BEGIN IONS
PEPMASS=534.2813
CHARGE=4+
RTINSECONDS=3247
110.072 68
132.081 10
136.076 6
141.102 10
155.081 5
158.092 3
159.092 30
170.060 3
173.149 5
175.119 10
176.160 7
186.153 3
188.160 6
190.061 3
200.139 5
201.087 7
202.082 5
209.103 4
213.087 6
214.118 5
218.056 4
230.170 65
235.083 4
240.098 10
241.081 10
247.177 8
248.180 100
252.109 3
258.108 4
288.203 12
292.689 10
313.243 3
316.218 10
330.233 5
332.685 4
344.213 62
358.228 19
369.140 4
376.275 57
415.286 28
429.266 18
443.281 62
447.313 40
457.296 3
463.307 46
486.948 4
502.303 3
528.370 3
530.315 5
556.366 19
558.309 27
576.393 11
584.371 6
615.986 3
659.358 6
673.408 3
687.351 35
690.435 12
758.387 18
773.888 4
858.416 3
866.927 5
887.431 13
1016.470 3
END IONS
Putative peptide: [TMT6plex]-QAEEAEEQSNVNLSK[TMT6plex], confident
Elemental formula: C83[13C]8H150N22[15N]2O34; Calculated monoisotopic mass: 2133.0955 Da; Error: +0.3 ppm; Explained intensity: 35%; Stretches of unproven order: Q8-V11
Peak assignments:
mz,ion
230.170,cleaved tag
330.233,a1+
358.228,b1+
376.275,y1+
429.266,b2+
463.307,y2+
530.315,a3+
558.309,b3+
576.393,y3+
659.358,a4+
673.408,y4-NH3+
687.351,b4+
690.435,y4+
758.387,b5+
887.431,b6+
1016.470,b7+

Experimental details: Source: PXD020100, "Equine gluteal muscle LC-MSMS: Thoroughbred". This sample is of Equus caballus origin. Recorded for this sample: strain: Thoroughbred; material: gluteus medius muscle; mixed groups: 5 RER-susceptible and 5 control horses in one TMT11 multiplex. Digestion enzyme: trypsin. The mass spectrometer was Q Exactive HF.